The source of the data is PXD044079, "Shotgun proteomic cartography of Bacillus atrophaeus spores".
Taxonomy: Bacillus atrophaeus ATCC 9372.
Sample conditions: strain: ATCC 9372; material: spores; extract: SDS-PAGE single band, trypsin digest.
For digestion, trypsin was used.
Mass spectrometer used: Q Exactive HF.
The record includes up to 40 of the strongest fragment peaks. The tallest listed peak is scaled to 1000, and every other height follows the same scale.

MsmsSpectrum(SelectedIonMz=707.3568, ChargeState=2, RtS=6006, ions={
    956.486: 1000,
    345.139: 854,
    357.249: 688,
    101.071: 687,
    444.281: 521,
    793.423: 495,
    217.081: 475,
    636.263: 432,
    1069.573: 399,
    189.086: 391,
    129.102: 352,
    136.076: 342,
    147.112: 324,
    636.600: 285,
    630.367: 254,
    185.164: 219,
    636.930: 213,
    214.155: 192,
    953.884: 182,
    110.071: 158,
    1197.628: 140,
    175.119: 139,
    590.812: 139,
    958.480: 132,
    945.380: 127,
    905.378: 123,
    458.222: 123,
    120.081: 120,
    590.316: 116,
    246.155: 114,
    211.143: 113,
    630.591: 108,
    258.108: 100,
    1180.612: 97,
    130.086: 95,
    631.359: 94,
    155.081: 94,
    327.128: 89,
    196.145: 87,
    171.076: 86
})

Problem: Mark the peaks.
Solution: 101.071 imm(Q); 129.102 y1-H2O; 130.086 y1-NH3; 136.076 imm(Y); 147.112 y1; 189.086 a2; 211.143 PI internal; 217.081 b2; 258.108 EQ internal; 327.128 b3-H2O; 345.139 b3; 357.249 y3; 444.281 y4; 458.222 b4; 590.316 y9-H2O 2+; 590.812 y9-H2O 2+ 13C; 793.423 y6; 956.486 y7; 1069.573 y8; 1180.612 y9-NH3; 1197.628 y9

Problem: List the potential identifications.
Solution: {"SEQIYYWSPIK": "secure"}